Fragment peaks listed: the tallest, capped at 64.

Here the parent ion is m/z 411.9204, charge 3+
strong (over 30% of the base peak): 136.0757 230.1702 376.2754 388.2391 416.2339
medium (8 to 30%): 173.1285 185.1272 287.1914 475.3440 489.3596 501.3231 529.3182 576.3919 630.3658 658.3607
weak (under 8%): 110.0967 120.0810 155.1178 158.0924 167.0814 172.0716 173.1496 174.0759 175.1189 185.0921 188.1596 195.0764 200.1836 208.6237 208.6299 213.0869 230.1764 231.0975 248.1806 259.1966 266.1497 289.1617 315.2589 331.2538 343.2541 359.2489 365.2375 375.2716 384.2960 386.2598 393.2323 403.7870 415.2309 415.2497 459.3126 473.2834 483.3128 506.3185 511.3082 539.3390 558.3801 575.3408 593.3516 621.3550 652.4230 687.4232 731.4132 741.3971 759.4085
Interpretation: (tmt)-GEIETVK(tmt)
Confidence: 0.99
Could also be: none
Chemical formula: C49[13C]8H98N10[15N]2O17
Calculated monoisotopic mass: 1232.7382 Da
Mass error: +0.9 ppm
Bonds covered: 6 of 6
Source protein: Leucine-rich PPR motif-containing protein, mitochondrial (LRPPRC, P42704)
Location: 800-806
Taxon: Homo sapiens
Residues whose order the peaks leave open: none
Peak assignments: {"internal-ET-H2O": 213.0869, "cleaved tag": 230.1702, "internal-ET": 231.0975, "a1": 259.1966, "b1": 287.1914, "y1-NH3": 359.2489, "y1": 376.2754, "a2": 388.2391, "b2": 416.2339, "y2": 475.3440, "a3": 501.3231, "b3-H2O": 511.3082, "b3": 529.3182, "y3-H2O": 558.3801, "y3": 576.3919, "a4": 630.3658, "b4": 658.3607, "y4-H2O": 687.4232, "a5": 731.4132, "b5-H2O": 741.3971, "b5": 759.4085}

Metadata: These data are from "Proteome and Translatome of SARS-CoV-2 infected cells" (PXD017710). The sample was prepared from Homo sapiens. Recorded for this sample: run type: fraction series; material: cells; fraction: 2. The enzyme used for digestion was trypsin. Acquisition: HCD on Q Exactive HF.